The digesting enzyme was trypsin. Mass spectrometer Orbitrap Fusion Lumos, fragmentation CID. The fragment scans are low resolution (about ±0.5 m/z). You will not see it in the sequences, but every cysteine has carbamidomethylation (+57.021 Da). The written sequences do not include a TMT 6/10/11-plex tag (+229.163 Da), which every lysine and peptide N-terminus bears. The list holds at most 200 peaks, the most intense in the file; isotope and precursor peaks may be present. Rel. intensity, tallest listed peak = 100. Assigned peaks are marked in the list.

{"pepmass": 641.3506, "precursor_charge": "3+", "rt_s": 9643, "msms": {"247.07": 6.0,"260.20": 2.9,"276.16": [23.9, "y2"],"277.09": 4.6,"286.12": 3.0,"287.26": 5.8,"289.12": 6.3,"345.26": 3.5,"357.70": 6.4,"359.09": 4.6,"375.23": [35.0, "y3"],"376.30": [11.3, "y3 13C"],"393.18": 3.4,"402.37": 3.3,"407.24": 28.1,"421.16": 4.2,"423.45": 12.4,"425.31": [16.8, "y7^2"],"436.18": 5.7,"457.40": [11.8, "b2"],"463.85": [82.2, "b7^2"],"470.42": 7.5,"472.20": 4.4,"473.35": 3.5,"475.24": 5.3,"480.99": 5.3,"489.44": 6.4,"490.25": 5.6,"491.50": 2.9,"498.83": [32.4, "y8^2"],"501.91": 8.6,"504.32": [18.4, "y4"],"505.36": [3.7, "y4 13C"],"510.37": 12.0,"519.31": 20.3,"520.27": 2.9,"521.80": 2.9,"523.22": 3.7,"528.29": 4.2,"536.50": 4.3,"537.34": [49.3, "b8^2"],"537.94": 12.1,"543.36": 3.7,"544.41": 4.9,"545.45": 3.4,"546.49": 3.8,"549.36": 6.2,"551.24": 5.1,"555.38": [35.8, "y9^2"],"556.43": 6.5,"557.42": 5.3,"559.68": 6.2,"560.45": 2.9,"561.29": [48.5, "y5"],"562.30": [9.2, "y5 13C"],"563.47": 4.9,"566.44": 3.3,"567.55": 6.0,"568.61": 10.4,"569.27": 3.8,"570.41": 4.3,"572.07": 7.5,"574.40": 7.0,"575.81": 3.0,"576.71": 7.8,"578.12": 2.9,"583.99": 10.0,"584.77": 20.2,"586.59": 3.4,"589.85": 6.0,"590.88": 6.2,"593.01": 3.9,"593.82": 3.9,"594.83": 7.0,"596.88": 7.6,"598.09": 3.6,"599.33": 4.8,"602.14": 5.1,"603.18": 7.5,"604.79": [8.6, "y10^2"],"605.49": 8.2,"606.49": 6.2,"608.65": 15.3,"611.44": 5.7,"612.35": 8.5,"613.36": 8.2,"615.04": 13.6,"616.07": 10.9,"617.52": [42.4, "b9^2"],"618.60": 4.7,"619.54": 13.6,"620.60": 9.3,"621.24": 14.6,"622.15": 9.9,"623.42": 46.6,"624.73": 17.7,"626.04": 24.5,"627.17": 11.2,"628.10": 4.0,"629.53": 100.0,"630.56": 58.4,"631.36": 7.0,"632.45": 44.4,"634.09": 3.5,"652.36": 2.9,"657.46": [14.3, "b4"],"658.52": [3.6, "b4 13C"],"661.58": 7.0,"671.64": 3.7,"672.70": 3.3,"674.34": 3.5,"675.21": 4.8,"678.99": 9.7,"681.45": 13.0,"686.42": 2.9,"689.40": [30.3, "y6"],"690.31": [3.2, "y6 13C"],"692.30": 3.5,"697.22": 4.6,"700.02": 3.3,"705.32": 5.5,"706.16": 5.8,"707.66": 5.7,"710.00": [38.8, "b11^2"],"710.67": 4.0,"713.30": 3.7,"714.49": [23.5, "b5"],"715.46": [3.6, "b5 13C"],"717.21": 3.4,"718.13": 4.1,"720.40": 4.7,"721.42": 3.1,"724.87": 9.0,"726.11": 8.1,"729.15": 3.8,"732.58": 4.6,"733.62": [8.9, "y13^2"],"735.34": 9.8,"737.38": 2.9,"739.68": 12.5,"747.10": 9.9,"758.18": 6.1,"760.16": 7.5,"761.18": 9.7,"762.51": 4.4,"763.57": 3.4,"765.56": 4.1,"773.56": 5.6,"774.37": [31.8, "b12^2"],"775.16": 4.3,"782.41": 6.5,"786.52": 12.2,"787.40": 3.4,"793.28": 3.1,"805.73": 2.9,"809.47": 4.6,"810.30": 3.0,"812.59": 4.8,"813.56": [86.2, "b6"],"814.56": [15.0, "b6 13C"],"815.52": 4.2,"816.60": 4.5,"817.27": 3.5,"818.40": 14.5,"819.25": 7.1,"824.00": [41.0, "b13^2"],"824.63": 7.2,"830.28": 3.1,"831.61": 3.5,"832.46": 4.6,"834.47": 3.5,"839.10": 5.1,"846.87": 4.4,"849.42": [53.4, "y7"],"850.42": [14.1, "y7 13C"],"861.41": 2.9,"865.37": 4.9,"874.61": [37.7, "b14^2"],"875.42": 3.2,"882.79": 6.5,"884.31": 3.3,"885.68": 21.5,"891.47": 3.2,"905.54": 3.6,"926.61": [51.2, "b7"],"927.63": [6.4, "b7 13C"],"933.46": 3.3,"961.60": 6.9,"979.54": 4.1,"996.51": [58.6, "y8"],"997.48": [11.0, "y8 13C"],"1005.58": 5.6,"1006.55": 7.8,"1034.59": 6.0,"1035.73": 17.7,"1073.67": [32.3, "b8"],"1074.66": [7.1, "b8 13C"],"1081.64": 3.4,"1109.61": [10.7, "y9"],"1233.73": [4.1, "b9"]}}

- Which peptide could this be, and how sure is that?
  {"VQSLGVLFCQGEVTR": 0.99}

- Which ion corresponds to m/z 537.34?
  That peak, m/z 537.34, is b8^2: the first 8 residues (VQSLGVLF), charge 2+.

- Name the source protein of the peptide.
  FAD-dependent oxidoreductase domain-containing protein 1 (FOXRED1, Q96CU9), residues 231 to 245.

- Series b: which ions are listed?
  b2, b4, b5, b6, b7, b8, b9, b11, b12, b13 and b14.